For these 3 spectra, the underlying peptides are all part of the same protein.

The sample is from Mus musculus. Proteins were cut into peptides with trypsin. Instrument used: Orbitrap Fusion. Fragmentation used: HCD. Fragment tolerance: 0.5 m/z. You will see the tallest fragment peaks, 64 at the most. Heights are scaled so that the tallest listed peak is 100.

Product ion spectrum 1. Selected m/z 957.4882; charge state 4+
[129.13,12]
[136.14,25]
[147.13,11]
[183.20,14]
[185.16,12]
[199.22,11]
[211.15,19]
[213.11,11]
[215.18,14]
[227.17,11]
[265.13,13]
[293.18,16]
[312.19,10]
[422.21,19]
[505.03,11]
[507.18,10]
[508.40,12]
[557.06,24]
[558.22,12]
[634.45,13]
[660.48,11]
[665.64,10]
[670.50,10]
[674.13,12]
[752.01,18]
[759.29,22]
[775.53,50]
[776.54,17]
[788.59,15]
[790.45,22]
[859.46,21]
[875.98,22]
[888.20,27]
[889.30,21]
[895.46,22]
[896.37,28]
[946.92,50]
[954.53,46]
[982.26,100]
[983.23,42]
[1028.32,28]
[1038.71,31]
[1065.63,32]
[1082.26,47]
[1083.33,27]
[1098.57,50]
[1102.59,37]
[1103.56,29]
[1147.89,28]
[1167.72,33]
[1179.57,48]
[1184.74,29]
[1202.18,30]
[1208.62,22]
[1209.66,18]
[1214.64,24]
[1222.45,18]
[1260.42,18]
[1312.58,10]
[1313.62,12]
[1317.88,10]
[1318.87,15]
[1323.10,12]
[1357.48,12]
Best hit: YEEIVLERGNSGLGFSIAGGIDNPHVPDDPGIFITK
Confidence in the match: near certain
Could also be: -
Interpreted peaks:
[129.13,12] <y1-H2O+>
[136.14,25] <imm. Y>
[147.13,11] <y1+>
[183.20,14] <?>
[185.16,12] <?>
[199.22,11] <?>
[211.15,19] <?>
[213.11,11] <?>
[215.18,14] <?>
[227.17,11] <?>
[265.13,13] <a2+>
[293.18,16] <b2+>
[312.19,10] <?>
[422.21,19] <b3+>
[505.03,11] <?>
[507.18,10] <?>
[508.40,12] <y4+>
[557.06,24] <?>
[558.22,12] <?>
[634.45,13] <b5+>
[660.48,11] <y6-H2O+>
[665.64,10] <?>
[670.50,10] <?>
[674.13,12] <?>
[752.01,18] <?>
[759.29,22] <?>
[775.53,50] <y7+>
[776.54,17] <y7+ iso1>
[788.59,15] <?>
[790.45,22] <?>
[859.46,21] <?>
[875.98,22] <?>
[888.20,27] <?>
[889.30,21] <?>
[895.46,22] <?>
[896.37,28] <?>
[946.92,50] <y18++>
[954.53,46] <?>
[982.26,100] <y19++>
[983.23,42] <?>
[1028.32,28] <?>
[1038.71,31] <y20++>
[1065.63,32] <y31+++>
[1082.26,47] <y21++ or b21++>
[1083.33,27] <?>
[1098.57,50] <y32+++>
[1102.59,37] <y10+>
[1103.56,29] <y10+ iso1>
[1147.89,28] <?>
[1167.72,33] <?>
[1179.57,48] <?>
[1184.74,29] <?>
[1202.18,30] <?>
[1208.62,22] <?>
[1209.66,18] <?>
[1214.64,24] <?>
[1222.45,18] <?>
[1260.42,18] <?>
[1312.58,10] <y26++>
[1313.62,12] <b25++>
[1317.88,10] <?>
[1318.87,15] <?>
[1323.10,12] <?>
[1357.48,12] <?>

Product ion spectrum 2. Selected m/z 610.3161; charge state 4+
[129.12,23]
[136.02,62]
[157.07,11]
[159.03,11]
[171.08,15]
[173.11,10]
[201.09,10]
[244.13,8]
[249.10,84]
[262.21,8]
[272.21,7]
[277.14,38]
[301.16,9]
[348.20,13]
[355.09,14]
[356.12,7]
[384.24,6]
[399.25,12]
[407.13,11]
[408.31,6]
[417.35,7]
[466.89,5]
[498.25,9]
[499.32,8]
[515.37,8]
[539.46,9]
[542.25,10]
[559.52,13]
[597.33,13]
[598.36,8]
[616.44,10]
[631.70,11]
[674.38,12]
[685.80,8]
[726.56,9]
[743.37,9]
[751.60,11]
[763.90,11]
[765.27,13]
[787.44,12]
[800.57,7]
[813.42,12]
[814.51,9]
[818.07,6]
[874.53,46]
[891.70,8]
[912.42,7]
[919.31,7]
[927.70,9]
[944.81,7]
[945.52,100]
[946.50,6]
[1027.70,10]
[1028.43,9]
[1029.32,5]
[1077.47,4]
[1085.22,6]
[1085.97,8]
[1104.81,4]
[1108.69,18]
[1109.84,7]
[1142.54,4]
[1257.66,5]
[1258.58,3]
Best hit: LGVNDCVLRVNEVDVSEVVHSR
Confidence in the match: near certain
Could also be: -
Interpreted peaks:
[129.12,23] <?>
[136.02,62] <b3++>
[157.07,11] <y1-H2O+>
[159.03,11] <?>
[171.08,15] <b2+>
[173.11,10] <?>
[201.09,10] <?>
[244.13,8] <y2-H2O+>
[249.10,84] <?>
[262.21,8] <y2+>
[272.21,7] <?>
[277.14,38] <?>
[301.16,9] <?>
[348.20,13] <?>
[355.09,14] <?>
[356.12,7] <?>
[384.24,6] <b4+>
[399.25,12] <y3+>
[407.13,11] <y7++>
[408.31,6] <?>
[417.35,7] <?>
[466.89,5] <?>
[498.25,9] <y4+>
[499.32,8] <?>
[515.37,8] <?>
[539.46,9] <?>
[542.25,10] <?>
[559.52,13] <?>
[597.33,13] <y5+>
[598.36,8] <?>
[616.44,10] <?>
[631.70,11] <?>
[674.38,12] <?>
[685.80,8] <y12++ or y18+++>
[726.56,9] <?>
[743.37,9] <?>
[751.60,11] <?>
[763.90,11] <b14++>
[765.27,13] <?>
[787.44,12] <?>
[800.57,7] <?>
[813.42,12] <y7+ or b15++>
[814.51,9] <?>
[818.07,6] <?>
[874.53,46] <?>
[891.70,8] <?>
[912.42,7] <?>
[919.31,7] <y16++>
[927.70,9] <?>
[944.81,7] <?>
[945.52,100] <?>
[946.50,6] <?>
[1027.70,10] <y9+>
[1028.43,9] <y18++>
[1029.32,5] <?>
[1077.47,4] <?>
[1085.22,6] <y19++>
[1085.97,8] <?>
[1104.81,4] <?>
[1108.69,18] <y10-H2O+>
[1109.84,7] <y10-H2O+ iso1>
[1142.54,4] <?>
[1257.66,5] <?>
[1258.58,3] <?>

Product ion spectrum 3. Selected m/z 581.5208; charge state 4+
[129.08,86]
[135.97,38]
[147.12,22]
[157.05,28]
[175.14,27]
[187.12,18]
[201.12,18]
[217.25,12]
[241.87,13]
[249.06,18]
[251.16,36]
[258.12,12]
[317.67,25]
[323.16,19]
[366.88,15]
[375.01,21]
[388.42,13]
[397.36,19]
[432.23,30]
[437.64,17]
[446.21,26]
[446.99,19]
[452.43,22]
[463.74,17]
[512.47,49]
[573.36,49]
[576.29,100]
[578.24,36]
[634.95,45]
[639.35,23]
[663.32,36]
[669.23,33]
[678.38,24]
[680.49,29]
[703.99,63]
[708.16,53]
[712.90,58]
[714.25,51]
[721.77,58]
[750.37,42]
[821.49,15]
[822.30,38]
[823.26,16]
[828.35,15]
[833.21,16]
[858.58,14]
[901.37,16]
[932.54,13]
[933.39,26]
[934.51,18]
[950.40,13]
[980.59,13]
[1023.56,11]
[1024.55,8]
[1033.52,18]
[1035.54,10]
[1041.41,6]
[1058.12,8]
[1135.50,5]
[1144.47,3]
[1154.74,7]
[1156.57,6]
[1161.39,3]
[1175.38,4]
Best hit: IHDLREQMMNSSMSSGSGSLR
Confidence in the match: near certain
Could also be: -
Interpreted peaks:
[129.08,86] <?>
[135.97,38] <?>
[147.12,22] <?>
[157.05,28] <y1-H2O+>
[175.14,27] <y1+>
[187.12,18] <?>
[201.12,18] <?>
[217.25,12] <?>
[241.87,13] <?>
[249.06,18] <?>
[251.16,36] <b2+>
[258.12,12] <?>
[317.67,25] <?>
[323.16,19] <?>
[366.88,15] <?>
[375.01,21] <?>
[388.42,13] <?>
[397.36,19] <?>
[432.23,30] <y4+>
[437.64,17] <?>
[446.21,26] <?>
[446.99,19] <?>
[452.43,22] <?>
[463.74,17] <?>
[512.47,49] <b8++>
[573.36,49] <?>
[576.29,100] <y6+>
[578.24,36] <b9++>
[634.95,45] <b10++>
[639.35,23] <?>
[663.32,36] <y7+>
[669.23,33] <?>
[678.38,24] <b11++>
[680.49,29] <?>
[703.99,63] <?>
[708.16,53] <?>
[712.90,58] <b12-H2O++>
[714.25,51] <?>
[721.77,58] <b12++>
[750.37,42] <y8+>
[821.49,15] <?>
[822.30,38] <?>
[823.26,16] <?>
[828.35,15] <?>
[833.21,16] <?>
[858.58,14] <?>
[901.37,16] <?>
[932.54,13] <?>
[933.39,26] <?>
[934.51,18] <?>
[950.40,13] <y10-H2O+>
[980.59,13] <?>
[1023.56,11] <b8+>
[1024.55,8] <b8+ iso1>
[1033.52,18] <?>
[1035.54,10] <?>
[1041.41,6] <?>
[1058.12,8] <?>
[1135.50,5] <?>
[1144.47,3] <?>
[1154.74,7] <?>
[1156.57,6] <?>
[1161.39,3] <?>
[1175.38,4] <?>

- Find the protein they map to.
  Disks large homolog 3 (Dlg3, P70175).

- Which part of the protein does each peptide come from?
  YEEIVLERGNSGLGFSIAGGIDNPHVPDDPGIFITK (147-182), LGVNDCVLRVNEVDVSEVVHSR (195-216), IHDLREQMMNSSMSSGSGSLR (495-515).

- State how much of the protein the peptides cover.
  9%, that is 79 of 849 residues.